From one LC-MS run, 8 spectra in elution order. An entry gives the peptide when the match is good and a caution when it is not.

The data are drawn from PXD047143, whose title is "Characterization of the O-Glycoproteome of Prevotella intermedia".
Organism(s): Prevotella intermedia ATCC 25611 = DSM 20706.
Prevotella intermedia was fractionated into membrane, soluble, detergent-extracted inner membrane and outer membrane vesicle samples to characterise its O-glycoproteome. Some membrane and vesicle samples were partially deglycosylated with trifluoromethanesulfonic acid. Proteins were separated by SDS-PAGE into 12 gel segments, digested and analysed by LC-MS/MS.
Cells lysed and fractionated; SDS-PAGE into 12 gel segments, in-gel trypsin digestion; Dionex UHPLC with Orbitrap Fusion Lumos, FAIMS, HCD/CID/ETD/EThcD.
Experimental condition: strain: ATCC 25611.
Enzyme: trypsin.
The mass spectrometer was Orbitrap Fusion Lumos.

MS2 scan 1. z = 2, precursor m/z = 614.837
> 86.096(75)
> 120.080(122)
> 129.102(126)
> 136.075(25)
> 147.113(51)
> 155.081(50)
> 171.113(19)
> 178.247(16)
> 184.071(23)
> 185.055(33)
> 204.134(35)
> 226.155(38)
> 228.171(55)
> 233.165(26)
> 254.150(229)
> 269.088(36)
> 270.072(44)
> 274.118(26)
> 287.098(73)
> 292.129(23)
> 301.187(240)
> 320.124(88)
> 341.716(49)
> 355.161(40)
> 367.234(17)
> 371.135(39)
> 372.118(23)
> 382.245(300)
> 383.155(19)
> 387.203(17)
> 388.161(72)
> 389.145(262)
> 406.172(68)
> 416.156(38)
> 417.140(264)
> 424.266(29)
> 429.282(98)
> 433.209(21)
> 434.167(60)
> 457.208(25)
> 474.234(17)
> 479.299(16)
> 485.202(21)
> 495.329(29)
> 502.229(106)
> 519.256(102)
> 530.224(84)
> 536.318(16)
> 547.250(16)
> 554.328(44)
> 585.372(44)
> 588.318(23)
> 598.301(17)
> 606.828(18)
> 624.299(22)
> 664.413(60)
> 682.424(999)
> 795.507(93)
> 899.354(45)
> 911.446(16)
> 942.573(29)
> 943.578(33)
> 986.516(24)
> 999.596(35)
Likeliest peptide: NN[Deamidated]GFIPGVKPGK (highly likely, 95%)
Calculated monoisotopic mass: 1227.6612 Da; Protein's organism: Prevotella intermedia
What each peak is: 682.424 y7; 382.245 internal PGVK; 417.140 b4-NH3; 301.187 y3; 254.150 internal PGV; 129.102 y1-H2O; 120.080 immonium F; 519.256 a5; 429.282 y4; 795.507 y8; 320.124 internal N[Deamidated]GF; 530.224 b5-NH3; 86.096 immonium L/I; 287.098 b3; 406.172 a4; 434.167 b4; 228.171 internal VK; 147.113 y1; 155.081 internal PG; 341.716 y7^2+; 270.072 b3-NH3; 585.372 y6; 226.155 internal KP; 416.156 b4-H2O; 269.088 b3-H2O; 204.134 y2; 999.596 y10; 943.578 y9 M+1; 942.573 y9; 433.209 internal N[Deamidated]GFI; 367.234 internal IPGV; 479.299 internal PGVKP; 547.250 b5; 536.318 internal PGVKPG

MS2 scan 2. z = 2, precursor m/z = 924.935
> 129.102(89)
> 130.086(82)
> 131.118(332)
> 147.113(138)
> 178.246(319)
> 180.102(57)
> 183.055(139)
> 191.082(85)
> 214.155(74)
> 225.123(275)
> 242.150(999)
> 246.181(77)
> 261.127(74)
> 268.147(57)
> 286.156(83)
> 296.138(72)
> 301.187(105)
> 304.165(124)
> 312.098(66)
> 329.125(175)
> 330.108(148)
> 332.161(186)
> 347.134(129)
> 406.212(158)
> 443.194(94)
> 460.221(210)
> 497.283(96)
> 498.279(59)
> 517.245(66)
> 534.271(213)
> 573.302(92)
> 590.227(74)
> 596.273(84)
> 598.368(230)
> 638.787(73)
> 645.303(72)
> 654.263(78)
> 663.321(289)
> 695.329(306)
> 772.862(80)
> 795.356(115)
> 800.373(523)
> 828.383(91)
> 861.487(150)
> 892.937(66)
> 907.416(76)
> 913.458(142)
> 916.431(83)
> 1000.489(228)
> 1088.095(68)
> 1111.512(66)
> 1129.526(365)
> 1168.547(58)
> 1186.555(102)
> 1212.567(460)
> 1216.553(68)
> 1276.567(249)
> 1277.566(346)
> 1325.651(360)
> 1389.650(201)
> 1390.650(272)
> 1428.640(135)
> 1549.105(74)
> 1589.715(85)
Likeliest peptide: LQW[Dioxidation]IM[Oxidation]ESIHEQC[Carbamidomethyl]VK (highly likely, 90%)
Calculated monoisotopic mass: 1847.8546 Da; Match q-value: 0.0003
What each peak is: 242.150 b2; 800.373 y6; 1212.567 y10-CH4SO; 1129.526 y9; 1325.651 y11-CH4SO; 1277.566 y10 M+1; 695.329 y11^2+; 225.123 b2-NH3; 1390.650 y11 M+1; 1276.567 y10; 1000.489 y8; 534.271 y4; 460.221 b3; 1389.650 y11; 332.161 internal W[Dioxidation]I; 406.212 y3; 913.458 y7; 147.113 y1; 347.134 internal QW[Dioxidation]; 304.165 internal W[Dioxidation]I-CO; 795.356 y12-H2O^2+; 1186.555 b9; 443.194 b3-NH3; 573.302 b4; 129.102 y1-H2O; 1589.715 y12-H2O; 130.086 y1-NH3; 246.181 y2; 261.127 internal IM[Oxidation]; 214.155 a2; 638.787 y10^2+; 645.303 y5-H2O; 1111.512 y9-H2O; 517.245 y4-NH3; 892.937 precursor-CH4SO^2+; 1168.547 b9-H2O

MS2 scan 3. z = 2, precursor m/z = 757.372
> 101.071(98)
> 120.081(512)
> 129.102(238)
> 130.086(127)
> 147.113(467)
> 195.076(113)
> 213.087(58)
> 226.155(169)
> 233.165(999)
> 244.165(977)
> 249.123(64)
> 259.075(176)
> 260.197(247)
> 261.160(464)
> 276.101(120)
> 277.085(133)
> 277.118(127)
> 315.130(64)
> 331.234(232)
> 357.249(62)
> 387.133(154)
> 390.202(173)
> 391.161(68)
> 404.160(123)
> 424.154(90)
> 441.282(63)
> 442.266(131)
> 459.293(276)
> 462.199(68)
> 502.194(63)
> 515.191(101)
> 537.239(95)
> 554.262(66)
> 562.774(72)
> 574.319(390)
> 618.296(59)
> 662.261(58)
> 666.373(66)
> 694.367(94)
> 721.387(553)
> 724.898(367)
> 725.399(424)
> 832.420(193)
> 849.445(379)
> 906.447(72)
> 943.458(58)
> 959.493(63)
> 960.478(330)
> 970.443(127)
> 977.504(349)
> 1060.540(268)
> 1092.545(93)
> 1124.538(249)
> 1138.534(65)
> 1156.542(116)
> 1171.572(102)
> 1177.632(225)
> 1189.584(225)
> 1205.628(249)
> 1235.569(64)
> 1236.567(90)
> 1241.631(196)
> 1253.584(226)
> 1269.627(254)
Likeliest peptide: LFQ[Deamidated]M[Oxidation]QQFDQALK (almost certain, 99%)
Calculated monoisotopic mass: 1512.7283 Da; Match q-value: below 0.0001
What each peak is: 233.165 a2; 721.387 y6; 120.081 immonium F; 147.113 y1; 261.160 b2; 574.319 y5; 849.445 y7; 977.504 y8; 960.478 y8-NH3; 459.293 y4; 1060.540 y9-CH4SO; 1124.538 y9; 260.197 y2; 129.102 y1-H2O; 331.234 y3; 1253.584 y10; 1189.584 y10-CH4SO; 832.420 y7-NH3; 390.202 b3; 277.085 internal Q[Deamidated]M[Oxidation]; 442.266 y4-NH3; 277.118 internal FQ[Deamidated]; 130.086 y1-NH3; 404.160 internal M[Oxidation]QQ; 276.101 internal M[Oxidation]Q; 101.071 immonium Q; 537.239 b4; 424.154 internal FQ[Deamidated]M[Oxidation]; 1236.567 y10-NH3; 562.774 y9^2+; 462.199 internal FDQA; 391.161 internal QFD; 554.262 y9-NH3^2+; 315.130 internal DQA; 1235.569 y10-H2O; 249.123 internal FQ[Deamidated]-CO; 441.282 y4-H2O; 959.493 y8-H2O

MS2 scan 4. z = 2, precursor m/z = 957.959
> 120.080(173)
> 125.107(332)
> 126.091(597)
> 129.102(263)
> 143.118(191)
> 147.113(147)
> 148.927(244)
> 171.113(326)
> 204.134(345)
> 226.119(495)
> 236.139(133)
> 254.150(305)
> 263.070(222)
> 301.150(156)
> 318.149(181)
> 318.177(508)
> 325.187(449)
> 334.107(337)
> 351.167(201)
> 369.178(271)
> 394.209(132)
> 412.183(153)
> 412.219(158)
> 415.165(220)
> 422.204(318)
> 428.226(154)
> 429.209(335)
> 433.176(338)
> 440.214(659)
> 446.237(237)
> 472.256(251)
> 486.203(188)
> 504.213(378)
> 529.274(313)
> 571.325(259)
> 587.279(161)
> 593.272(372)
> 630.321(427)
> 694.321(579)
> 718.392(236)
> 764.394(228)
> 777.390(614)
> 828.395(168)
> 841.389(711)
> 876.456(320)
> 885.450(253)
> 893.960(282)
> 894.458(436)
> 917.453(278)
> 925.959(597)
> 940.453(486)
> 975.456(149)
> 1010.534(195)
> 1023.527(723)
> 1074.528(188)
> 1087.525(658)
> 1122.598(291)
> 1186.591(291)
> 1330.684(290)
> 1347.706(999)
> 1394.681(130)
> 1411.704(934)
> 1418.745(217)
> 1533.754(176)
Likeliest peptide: K[Carboxymethyl]MDAPQVFVFTM[Oxidation]QNGK (more likely than not, 65%) / something else (less likely, 35%)
What each peak is: 1347.706 y12-CH4SO; 1411.704 y12; 1023.527 y9-CH4SO; 841.389 y7; 1087.525 y9; 777.390 y7-CH4SO; 925.959 precursor-CH4SO^2+; 694.321 y6; 318.177 y3; 940.453 y8; 325.187 internal PQV; 630.321 y6-CH4SO; 504.213 b4; 593.272 y5; 204.134 y2; 433.176 b3; 429.209 y4-NH3; 876.456 y8-CH4SO; 529.274 y5-CH4SO; 1186.591 y10; 1122.598 y10-CH4SO; 129.102 y1-H2O; 571.325 internal PQVFV; 472.256 internal PQVF; 446.237 y4; 718.392 internal PQVFVF; 415.165 b3-H2O; 1418.745 y13-CH4SO; 1074.528 b9; 486.203 b4-H2O; 318.149 b2; 120.080 immonium F; 828.395 b7; 301.150 y3-NH3; 428.226 y4-H2O; 412.183 internal DAPQ; 975.456 b8; 147.113 y1; 1394.681 y12-NH3

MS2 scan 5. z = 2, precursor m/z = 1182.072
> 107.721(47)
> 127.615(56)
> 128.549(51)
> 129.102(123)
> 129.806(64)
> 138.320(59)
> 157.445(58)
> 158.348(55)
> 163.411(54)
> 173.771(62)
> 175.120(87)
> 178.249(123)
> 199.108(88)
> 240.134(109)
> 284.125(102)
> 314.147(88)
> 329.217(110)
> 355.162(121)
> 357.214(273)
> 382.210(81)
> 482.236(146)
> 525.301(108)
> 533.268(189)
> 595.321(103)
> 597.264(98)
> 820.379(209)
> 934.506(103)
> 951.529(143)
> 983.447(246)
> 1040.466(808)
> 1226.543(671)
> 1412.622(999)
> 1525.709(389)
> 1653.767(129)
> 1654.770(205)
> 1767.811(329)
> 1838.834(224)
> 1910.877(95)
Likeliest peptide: KIDPAANQIWWGYGTETE[Methyl]NR (highly likely, 85%) / something else (less likely, 15%)
Calculated monoisotopic mass: 2362.1342 Da; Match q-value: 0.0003
What each peak is: 1412.622 y11; 1040.466 y9; 1226.543 y10; 1525.709 y12; 1767.811 y14; 357.214 b3; 983.447 y8; 1838.834 y15; 820.379 y7; 1654.770 y13 M+1; 533.268 y4; 482.236 internal PAANQ; 951.529 b9; 1653.767 y13; 355.162 internal DPAA; 329.217 a3; 240.134 internal PAA; 525.301 b5; 934.506 b9-NH3; 595.321 internal PAANQI; 284.125 internal DPA; 314.147 internal ANQ; 175.120 y1

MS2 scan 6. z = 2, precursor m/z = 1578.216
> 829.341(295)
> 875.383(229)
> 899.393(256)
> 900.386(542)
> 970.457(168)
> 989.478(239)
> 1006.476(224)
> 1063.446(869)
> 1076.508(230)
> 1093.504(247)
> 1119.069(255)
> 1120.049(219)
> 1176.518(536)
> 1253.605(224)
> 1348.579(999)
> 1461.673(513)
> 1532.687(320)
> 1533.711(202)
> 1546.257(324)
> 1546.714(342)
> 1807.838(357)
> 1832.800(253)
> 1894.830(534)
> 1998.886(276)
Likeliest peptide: FSTSNDQIISPASQM[Oxidation]ALGDIYAN[Ammonia-loss]NNQNDK (less likely, 10%) / FSTSNDQIISPASQM[Oxidation]ALGDIYANN[Ammonia-loss]NQNDK (less likely, 10%) / FSTSNDQIISPASQM[Oxidation]ALGDIYANNN[Ammonia-loss]QNDK (less likely, 10%) / FSTSNDQIISPASQM[Oxidation]ALGDIYANNNQN[Ammonia-loss]DK (less likely, 10%) / something else (about even, 60%)
What each peak is for the leading candidate: 1348.579 y12; 1063.446 y9; 900.386 y8; 1176.518 y10; 1894.830 y17; 1461.673 y13; 1807.838 b17; 1532.687 y14; 829.341 y7; 1093.504 b10; 1076.508 b10-NH3; 875.383 b8-H2O; 1006.476 b9

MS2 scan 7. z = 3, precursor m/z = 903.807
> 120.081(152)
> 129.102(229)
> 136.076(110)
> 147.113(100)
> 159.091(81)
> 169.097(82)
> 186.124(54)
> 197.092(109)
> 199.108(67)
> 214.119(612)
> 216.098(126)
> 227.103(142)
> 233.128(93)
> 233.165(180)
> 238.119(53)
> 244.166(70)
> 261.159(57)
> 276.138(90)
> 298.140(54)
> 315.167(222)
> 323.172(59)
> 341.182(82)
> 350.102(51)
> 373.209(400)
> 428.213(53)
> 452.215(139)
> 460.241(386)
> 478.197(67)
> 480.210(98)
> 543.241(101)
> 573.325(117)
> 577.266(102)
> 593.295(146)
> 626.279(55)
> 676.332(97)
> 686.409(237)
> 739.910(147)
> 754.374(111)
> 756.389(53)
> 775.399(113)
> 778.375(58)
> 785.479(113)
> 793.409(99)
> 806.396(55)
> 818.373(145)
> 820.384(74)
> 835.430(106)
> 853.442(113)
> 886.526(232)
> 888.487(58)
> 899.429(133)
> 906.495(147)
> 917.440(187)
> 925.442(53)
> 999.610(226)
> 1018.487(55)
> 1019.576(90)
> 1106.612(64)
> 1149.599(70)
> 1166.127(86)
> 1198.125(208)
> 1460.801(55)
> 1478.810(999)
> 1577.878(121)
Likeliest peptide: VNTPGSVSDM[Oxidation]KVPEN[Ammonia-loss]GVLTVLISPEK (more likely than not, 65%) / VNTP[Oxidation]GSVSDMKVPEN[Ammonia-loss]GVLTVLISPEK (less likely, 5%) / something else (less likely, 30%)
What each peak is for the leading candidate: 1478.810 y14; 214.119 b2; 373.209 y3; 460.241 y4; 686.409 y6; 886.526 y8; 129.102 y1-H2O; 999.610 y9; 315.167 b3; 1198.125 y23^2+; 739.910 y14^2+; 593.295 internal PEN[Ammonia-loss]GVL; 227.103 internal PE; 452.215 b5-NH3; 216.098 internal NT; 1577.878 y15; 573.325 y5; 785.479 y7; 197.092 b2-NH3; 543.241 internal PGSVSD; 147.113 y1; 480.210 internal PEN[Ammonia-loss]GV; 276.138 internal M[Oxidation]K; 1166.127 y23-CH4SO^2+; 341.182 internal PGSV; 1149.599 y22^2+; 199.108 internal TP; 478.197 internal SDM[Oxidation]K; 1460.801 y14-H2O; 298.140 b3-NH3; 186.124 a2; 428.213 internal PGSVS; 350.102 internal SDM[Oxidation]

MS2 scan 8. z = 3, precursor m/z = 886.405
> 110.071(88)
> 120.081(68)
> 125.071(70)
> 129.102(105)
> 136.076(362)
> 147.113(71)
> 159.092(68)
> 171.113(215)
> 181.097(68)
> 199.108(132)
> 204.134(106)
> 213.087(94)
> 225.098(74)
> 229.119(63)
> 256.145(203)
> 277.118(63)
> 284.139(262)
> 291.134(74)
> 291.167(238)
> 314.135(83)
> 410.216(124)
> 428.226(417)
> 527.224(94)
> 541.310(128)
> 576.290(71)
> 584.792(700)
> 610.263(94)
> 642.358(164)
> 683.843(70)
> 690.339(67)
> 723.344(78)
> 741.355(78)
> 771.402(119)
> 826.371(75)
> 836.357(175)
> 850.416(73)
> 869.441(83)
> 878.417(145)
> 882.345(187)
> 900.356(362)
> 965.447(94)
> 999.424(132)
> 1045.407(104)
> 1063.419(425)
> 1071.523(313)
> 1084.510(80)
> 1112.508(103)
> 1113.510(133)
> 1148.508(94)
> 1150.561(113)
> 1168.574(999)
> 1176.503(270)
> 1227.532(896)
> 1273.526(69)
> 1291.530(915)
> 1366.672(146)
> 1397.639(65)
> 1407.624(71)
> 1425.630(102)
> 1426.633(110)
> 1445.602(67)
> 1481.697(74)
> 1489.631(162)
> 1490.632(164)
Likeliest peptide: [Acetyl]-EFM[Oxidation]RYDYIDPTPWNETIHSGK (less likely, 25%) / something else (more likely than not, 75%)
What each peak is: 1168.574 y10; 1291.530 b9; 1227.532 b19^2+; 584.792 y10^2+; 1063.419 b7; 428.226 y4; 136.076 immonium Y; 900.356 b6; 1071.523 y9; 1176.503 b8; 284.139 internal PW; 291.167 y3; 171.113 internal PT-CO; 256.145 internal PW-CO; 882.345 b6-H2O; 836.357 b6-CH4SO; 642.358 y6; 1490.632 b11 M+1; 1489.631 b11; 1366.672 y12; 1113.510 b8-CH4SO M+1; 199.108 internal PT; 999.424 b15-H2O^2+; 541.310 y5; 410.216 y4-H2O; 771.402 y7; 1150.561 y10-H2O; 1426.633 b11-CH4SO M+1; 204.134 y2; 129.102 y1-H2O; 1045.407 b7-H2O; 1112.508 b8-CH4SO; 1425.630 b11-CH4SO; 1148.508 a8; 527.224 internal PWNE; 213.087 internal DP; 110.071 immonium H; 314.135 internal DPT; 741.355 y13^2+; 225.098 internal HS; 291.134 a2; 1481.697 y13; 147.113 y1; 683.843 y12^2+; 1273.526 b9-H2O; 159.092 immonium W; 181.097 internal PT-H2O; 120.081 immonium F; 229.119 internal ID